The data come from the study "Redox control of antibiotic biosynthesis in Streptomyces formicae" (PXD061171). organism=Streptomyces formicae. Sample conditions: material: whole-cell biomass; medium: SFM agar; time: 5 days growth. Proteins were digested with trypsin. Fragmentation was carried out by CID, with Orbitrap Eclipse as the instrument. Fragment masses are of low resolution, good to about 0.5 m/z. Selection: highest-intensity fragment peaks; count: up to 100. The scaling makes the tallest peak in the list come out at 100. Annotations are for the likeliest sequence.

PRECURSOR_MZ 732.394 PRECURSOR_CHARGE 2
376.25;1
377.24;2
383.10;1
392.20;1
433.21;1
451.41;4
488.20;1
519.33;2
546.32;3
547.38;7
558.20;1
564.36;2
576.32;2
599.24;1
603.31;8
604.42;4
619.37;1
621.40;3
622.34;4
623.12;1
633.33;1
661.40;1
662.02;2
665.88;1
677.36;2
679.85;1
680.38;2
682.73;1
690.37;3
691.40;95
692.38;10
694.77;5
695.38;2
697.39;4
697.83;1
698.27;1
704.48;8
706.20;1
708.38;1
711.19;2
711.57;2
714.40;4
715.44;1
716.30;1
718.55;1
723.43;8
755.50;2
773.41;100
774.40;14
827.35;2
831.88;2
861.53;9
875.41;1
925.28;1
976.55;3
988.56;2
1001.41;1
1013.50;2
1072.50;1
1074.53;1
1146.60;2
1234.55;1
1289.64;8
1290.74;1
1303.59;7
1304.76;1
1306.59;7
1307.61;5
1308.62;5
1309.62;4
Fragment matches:
- y6, 773.41
- b3, 576.32
- b4, 691.40
- b7, 988.56
- b9, 1289.64
- parent-18^2, 723.43
- b4 isotope, 692.38
- y6 isotope, 774.40
- b9 isotope, 1290.74
Peptide candidates:
1. [+304.2071]-SALDPSLWDR (confidence 99%)
PTMs: a TMTpro tag on the N-terminus
Chemical formula: C59[13C]7H103N15[15N]2O20
Share of listed intensity explained: 61%
Backbone bonds with an ion: 4 of 9
Protein: Transcriptional regulator, TetR family (KY5_5043, A0A291QEC3)
Location: 36-45
Taxon: Streptomyces formicae
Order not shown by the fragments: S1-L3, P5-L7, W8-D9